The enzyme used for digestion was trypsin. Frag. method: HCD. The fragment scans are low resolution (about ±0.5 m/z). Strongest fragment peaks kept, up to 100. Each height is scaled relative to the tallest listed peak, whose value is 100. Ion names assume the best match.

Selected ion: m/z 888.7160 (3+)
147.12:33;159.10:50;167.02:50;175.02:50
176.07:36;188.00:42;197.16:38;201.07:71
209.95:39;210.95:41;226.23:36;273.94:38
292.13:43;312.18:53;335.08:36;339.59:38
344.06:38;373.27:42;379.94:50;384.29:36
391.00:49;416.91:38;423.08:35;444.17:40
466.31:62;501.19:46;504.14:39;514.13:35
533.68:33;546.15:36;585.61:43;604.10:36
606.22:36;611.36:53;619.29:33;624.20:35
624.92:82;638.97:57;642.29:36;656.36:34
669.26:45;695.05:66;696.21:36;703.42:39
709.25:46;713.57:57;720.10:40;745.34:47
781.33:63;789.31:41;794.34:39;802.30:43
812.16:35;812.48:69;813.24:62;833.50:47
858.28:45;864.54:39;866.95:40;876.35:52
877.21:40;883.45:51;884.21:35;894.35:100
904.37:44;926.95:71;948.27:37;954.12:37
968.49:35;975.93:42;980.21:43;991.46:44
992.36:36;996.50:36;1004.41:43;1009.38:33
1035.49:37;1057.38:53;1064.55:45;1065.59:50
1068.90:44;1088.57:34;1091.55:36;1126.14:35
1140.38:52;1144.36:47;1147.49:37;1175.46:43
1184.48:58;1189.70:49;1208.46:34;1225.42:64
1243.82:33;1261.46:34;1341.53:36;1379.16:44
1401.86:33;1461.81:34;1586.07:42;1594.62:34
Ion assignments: 175.02 -> y1, 335.08 -> y2, 812.48 -> y6, 883.45 -> y7, 1147.49 -> y9, 638.97 -> y10(2+), 781.33 -> b6, 894.35 -> b7, 1009.38 -> b8, 1225.42 -> b10, 695.05 -> b11(2+), 926.95 -> b15(2+), 159.10 -> imm(W)
Interpretation: NDDHWIIDTDYETYAVQYSC(cam)R
Certainty: almost certain, 99%
Formula: C116H162N30O41S
Mass error: +1.0 ppm
Matched intensity: 17%
Bond coverage: 10 of 20
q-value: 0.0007
Order not fixed by the main ion series: N1-I6, T9-D10, T13-Y14, V16-S19